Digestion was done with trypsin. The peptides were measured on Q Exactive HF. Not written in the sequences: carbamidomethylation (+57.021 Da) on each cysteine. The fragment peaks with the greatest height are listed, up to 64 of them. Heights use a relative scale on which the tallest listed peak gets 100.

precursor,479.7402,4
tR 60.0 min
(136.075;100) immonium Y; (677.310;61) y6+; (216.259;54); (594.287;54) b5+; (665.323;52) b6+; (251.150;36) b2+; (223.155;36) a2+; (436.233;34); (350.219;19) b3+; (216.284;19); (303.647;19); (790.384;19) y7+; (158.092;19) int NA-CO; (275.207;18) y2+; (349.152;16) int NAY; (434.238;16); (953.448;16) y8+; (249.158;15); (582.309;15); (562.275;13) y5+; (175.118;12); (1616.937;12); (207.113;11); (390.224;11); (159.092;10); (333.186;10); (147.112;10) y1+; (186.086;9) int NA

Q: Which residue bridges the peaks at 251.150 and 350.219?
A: The peaks are 99.069 apart, matching valine (V) with residue mass 99.068.

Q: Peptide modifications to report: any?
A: Yes, the following: deamidation on N12.

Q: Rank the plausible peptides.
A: HIVEDALNAYIN[Deamidated]GDDKK (confidence 0.98)